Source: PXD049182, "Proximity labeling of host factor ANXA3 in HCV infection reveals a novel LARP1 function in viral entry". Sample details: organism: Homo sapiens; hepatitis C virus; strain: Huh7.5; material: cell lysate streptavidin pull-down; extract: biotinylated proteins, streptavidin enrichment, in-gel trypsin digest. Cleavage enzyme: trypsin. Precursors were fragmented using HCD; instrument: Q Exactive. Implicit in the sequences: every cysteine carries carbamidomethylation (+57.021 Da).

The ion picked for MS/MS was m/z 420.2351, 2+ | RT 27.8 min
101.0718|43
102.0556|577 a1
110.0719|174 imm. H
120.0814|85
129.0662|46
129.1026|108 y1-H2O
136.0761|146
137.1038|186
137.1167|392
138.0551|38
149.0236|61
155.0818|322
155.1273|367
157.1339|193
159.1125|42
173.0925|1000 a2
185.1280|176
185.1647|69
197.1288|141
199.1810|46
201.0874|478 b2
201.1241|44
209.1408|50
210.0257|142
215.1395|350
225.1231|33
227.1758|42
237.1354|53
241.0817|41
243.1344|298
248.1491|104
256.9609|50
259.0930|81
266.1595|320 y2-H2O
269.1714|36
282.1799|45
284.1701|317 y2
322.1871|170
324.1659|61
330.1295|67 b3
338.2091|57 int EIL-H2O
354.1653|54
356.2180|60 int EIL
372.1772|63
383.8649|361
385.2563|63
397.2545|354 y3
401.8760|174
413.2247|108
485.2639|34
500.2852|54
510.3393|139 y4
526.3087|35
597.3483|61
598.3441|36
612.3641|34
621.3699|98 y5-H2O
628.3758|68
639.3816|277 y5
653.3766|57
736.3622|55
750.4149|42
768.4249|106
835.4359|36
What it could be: {"EAEILHK": "about even, 50%", "AEEILHK": "about even, 40%"}
Two adjacent residues could be the other way round.
Precursor neutral mass: 838.456 Da